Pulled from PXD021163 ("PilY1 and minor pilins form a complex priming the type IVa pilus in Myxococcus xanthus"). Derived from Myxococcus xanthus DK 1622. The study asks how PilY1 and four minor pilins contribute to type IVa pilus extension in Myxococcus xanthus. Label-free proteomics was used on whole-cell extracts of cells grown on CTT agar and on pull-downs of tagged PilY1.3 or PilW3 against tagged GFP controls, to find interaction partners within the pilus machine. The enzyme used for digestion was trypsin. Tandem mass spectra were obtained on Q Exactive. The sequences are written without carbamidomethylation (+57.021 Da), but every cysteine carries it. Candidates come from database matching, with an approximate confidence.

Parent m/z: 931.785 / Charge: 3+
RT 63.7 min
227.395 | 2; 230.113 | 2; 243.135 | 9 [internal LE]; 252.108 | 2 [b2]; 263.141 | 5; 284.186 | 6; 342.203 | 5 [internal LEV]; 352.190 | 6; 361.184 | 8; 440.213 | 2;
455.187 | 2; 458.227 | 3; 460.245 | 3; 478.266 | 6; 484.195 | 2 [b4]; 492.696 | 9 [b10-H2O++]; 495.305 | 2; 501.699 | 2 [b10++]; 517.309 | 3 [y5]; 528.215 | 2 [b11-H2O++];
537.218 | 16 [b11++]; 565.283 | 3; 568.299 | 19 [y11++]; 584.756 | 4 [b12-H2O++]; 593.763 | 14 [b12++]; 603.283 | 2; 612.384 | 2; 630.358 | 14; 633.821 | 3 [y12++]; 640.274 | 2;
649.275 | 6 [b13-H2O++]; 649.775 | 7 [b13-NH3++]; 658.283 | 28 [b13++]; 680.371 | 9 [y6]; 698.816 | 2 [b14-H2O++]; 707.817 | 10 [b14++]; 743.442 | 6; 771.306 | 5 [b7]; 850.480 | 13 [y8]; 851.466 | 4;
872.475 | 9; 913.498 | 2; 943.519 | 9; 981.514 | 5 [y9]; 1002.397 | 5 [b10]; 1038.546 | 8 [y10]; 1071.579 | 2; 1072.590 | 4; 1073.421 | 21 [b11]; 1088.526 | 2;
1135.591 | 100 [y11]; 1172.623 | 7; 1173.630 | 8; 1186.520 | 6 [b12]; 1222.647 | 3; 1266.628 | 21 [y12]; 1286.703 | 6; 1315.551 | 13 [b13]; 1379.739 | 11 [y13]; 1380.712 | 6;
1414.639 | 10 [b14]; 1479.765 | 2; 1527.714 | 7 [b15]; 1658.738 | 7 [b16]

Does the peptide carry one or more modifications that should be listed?
No, there is none to report.

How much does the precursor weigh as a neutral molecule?
The expression (m/z − 1.00728) × 3 evaluates to 2792.333 Da.

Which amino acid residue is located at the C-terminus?
Arginine [R].

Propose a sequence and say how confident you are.
NHMTGTESSGALEVLMPGMGIYGALTR
How sure: 0.99

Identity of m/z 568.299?
m/z 568.299 is due to y11++, that is, the last 11 residues (PGMGIYGALTR), charge 2+.

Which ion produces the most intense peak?
The peak at m/z 1135.591 is assigned to y11, which represents the last 11 residues (PGMGIYGALTR), charge 1+.